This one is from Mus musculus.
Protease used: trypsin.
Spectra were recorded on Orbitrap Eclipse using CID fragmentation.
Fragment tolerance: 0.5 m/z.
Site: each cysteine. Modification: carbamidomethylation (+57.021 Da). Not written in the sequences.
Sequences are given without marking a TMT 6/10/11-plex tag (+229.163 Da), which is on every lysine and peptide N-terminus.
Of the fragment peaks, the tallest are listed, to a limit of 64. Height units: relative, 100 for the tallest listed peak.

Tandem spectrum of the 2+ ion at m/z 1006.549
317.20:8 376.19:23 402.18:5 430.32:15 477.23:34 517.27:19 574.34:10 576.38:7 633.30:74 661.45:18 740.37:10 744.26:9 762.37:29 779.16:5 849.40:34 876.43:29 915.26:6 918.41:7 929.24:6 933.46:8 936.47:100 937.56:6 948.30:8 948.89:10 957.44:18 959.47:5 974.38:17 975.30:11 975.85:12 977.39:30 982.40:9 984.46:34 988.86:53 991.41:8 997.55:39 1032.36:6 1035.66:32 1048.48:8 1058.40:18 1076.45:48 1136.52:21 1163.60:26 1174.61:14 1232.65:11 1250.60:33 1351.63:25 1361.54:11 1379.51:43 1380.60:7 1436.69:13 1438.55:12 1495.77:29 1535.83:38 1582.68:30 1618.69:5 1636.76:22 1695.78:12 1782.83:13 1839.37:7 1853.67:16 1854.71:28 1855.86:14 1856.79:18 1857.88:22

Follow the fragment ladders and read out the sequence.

Precursor record: m/z 1006.549 | charge 2+ | neutral mass 2011.083 Da.

Start at 19.018 (water plus a proton) and follow the y series from the C-terminus:
y1 376.19: +357.17 = K(+229.16)
y2 477.23: +101.04 = T
y3 576.38: +99.15 = V
y4 633.30: +56.92 = G
y6 849.40: +216.10 = a gap that may be D + T, or E + S (this step gives no order)
y7 936.47: +87.07 = S
y8 1035.66: +99.19 = V
y9 1136.52: +100.86 = T
y10 1250.60: +114.08 = N
y11 1351.63: +101.03 = T
y12 1438.55: +86.92 = S
y13 1495.77: +57.22 = G
y14 1582.68: +86.91 = S
y15 1695.78: +113.10 = L/I
Delta mass, final y ion to intact peptide (MH+): 316.31 = S with the terminal +229.16

We read the b series from the N-terminus, starting from a proton (1.007):
b1 317.20: +316.19 = S with the terminal +229.16
b2 430.32: +113.12 = L/I
b3 517.27: +86.95 = S
b4 574.34: +57.07 = G
b5 661.45: +87.11 = S
b7 876.43: +214.98 = a gap that may be N + T, or Q + S (this step gives no order)
b8 977.39: +100.96 = T
b9 1076.45: +99.06 = V
b10 1163.60: +87.15 = S
b12 1379.51: +215.91 = a gap that may be D + T, or E + S (this step gives no order)
b13 1436.69: +57.18 = G
b14 1535.83: +99.14 = V
b15 1636.76: +100.93 = T
Mass difference, last b ion to MH+ minus H2O: 357.32 = K(+229.16)

What the steps support is SLSGSTNTVS[215.91]GVTK; they leave the rest open. L is written for L/I.

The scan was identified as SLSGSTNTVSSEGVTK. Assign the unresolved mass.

215.91 = SE (calculated 216.075)
The whole peptide comes to 2011.084 Da, against 2011.083 measured.

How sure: firm, 99%
Marked peaks:
317.20	b1
376.19	y1
402.18	a2
430.32	b2
477.23	y2
517.27	b3
574.34	b4
576.38	y3
633.30	y4
661.45	b5
744.26	b6-H2O
762.37	b6 or y5
849.40	y6
876.43	b7
918.41	y7-H2O
936.47	y7
937.56	y7 13C
959.47	b8-H2O
977.39	b8
997.55	precursor-H2O^2+
1035.66	y8
1048.48	a9
1058.40	b9-H2O
1076.45	b9
1136.52	y9
1163.60	b10
1232.65	b11-H2O or y10-H2O
1250.60	y10
1351.63	y11
1361.54	b12-H2O
1379.51	b12
1380.60	b12 13C
1436.69	b13
1438.55	y12
1495.77	y13
1535.83	b14
1582.68	y14
1618.69	b15-H2O
1636.76	b15
1695.78	y15